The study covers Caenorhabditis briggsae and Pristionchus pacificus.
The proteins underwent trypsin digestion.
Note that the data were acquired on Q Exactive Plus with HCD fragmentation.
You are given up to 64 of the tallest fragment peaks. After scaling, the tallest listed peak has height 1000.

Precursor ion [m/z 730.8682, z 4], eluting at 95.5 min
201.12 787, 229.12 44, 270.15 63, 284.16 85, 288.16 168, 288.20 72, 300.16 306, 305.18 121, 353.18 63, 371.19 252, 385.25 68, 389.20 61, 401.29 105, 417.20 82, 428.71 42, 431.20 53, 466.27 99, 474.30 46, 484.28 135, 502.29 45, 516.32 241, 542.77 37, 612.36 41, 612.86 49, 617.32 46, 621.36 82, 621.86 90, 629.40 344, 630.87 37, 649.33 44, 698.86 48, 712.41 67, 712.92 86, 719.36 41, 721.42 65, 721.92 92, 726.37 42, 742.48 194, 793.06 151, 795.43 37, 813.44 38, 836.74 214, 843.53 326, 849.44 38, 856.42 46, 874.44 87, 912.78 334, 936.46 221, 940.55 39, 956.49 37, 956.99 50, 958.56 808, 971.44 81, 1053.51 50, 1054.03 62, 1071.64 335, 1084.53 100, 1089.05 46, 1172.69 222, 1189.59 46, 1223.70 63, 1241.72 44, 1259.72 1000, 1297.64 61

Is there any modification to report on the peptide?
No, nothing to report.

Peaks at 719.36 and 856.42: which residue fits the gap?
Taking the difference yields 137.06, in agreement with histidine (H), residue mass 137.06.

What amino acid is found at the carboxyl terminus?
It is lysine (K).

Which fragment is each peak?
y3 +GTK 305.18 | y7 719.36 | y8 +H 856.42 | y8 2+ 428.71 | y9 +D 971.44 | y10 +I 1084.53 | y10 2+ 542.77 | y12 +NV 1297.64 | y12 2+ 649.33 | y13 2+ +V 698.86 | y16 2+ +STI 849.44 | y18 2+ +DV 956.49 | y21 2+ +AGH 1089.05 | y21 3+ 726.37 | y23 3+ +AE 793.06 | y24 3+ +M 836.74 | y25 3+ +I 874.44 | y26 3+ +D 912.78 | y27 3+ +A 936.46 | b3 +IAD 300.16 | y3-NH3 288.16 | int(ADIM) 431.20 | y18 2+ M+1 956.99

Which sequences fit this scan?
IADIMAEAGHDVSTIVNVIDHEVADGTK 99%

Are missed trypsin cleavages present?
It has none.

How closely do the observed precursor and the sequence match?
+5.2 ppm, based on a calculated m/z of 730.8644.

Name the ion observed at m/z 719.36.
The annotation at m/z 719.36 is y7, which stands for the last 7 residues (EVADGTK), charge 1+.